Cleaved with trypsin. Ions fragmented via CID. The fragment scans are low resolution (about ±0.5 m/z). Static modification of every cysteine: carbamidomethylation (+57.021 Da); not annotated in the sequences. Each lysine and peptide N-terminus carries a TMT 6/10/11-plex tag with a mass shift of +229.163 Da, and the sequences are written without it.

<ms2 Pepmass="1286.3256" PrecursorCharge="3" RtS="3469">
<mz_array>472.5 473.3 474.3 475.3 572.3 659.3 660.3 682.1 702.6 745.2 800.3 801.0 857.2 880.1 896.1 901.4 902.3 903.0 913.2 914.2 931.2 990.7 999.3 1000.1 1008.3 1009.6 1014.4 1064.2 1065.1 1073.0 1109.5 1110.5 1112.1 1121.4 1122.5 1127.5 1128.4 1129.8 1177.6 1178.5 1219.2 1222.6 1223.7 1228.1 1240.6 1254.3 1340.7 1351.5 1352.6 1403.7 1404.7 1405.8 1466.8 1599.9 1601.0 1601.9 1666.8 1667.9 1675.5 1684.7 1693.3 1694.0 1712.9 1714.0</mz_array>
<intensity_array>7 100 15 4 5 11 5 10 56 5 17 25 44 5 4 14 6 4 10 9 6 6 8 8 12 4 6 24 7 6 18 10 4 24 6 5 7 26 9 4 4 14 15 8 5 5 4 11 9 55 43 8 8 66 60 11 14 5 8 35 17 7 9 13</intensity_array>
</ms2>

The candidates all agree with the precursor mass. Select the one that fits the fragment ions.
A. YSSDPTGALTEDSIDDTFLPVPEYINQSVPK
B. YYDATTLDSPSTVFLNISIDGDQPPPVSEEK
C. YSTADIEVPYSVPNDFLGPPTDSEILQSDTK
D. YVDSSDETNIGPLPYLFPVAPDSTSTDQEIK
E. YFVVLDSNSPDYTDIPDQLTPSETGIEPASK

Answer: A
Matched b and y ions per candidate: 20 for A, 2 for B, 2 for C, 4 for D and 5 for E.

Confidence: very strong, 99%
Fragment ions: 473.3 y2 | 474.3 y2 iso1 | 572.3 y3 | 659.3 y4 | 660.3 y4 iso1 | 682.1 b4 | 702.6 y10++ | 800.3 y12++ | 857.2 y13++ | 901.4 y6 | 902.3 y6 iso1 | 999.3 b17++ | 1008.3 b8 | 1014.4 y7 | 1064.2 b18-H2O++ | 1073.0 b18++ | 1121.4 b9 | 1122.5 b9 iso1 | 1129.8 b19++ | 1177.6 y8 | 1178.5 y8 iso1 | 1222.6 b10 | 1228.1 b21++ | 1340.7 b23++ | 1351.5 b11 | 1352.6 b11 iso1 | 1403.7 y10 | 1404.7 y10 iso1 | 1466.8 b12 | 1599.9 y12 or b27++ | 1666.8 b14 | 1667.9 b14 iso1 | 1693.3 b29++ | 1712.9 y13